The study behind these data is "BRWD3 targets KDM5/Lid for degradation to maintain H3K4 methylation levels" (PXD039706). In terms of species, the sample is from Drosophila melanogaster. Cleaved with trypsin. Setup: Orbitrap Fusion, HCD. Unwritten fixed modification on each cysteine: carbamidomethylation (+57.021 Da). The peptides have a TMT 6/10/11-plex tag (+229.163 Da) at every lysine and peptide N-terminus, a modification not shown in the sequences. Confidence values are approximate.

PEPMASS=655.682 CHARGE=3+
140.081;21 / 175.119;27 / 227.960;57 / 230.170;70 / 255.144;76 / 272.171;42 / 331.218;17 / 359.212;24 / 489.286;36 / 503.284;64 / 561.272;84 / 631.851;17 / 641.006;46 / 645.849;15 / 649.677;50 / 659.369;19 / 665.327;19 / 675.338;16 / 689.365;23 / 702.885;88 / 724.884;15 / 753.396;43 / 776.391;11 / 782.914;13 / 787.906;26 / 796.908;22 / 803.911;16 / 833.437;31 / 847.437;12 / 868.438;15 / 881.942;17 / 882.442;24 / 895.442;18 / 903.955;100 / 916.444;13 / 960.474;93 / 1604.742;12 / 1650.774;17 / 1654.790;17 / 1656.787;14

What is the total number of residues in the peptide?
15 residues.

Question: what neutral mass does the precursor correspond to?
It comes to 1964.024 Da, via (m/z − 1.00728) × 3.

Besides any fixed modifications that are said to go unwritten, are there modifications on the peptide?
Nope.

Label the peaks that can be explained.
y1 +R 175.119
y2 +P 272.171
y7 675.338
y8 +T 776.391
y10 +PS 960.474
y11(2+) +K 659.369
y12(2+) +S 702.885
y14(2+) +SD 803.911
b1 +E 359.212
b3 +SD 561.272
b5(2+) +SK 503.284
b8(2+) +PST 645.849
b9(2+) +S 689.365
b10(2+) +A 724.884
b11(2+) +G 753.396
b12(2+) +S 796.908
b13(2+) +T 847.437
y2-NH3 255.144
b12-H2O(2+) 787.906
a1 331.218
precursor-H2O(3+) 649.677
tag ion 230.170

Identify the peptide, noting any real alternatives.
ESDSKPSTSAGSTPR - confident, 99%

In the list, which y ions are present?
y1, y2, y7, y8, y10, y11, y12 and y14.

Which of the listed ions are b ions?
b1, b3, b5, b8, b9, b10, b11, b12 and b13.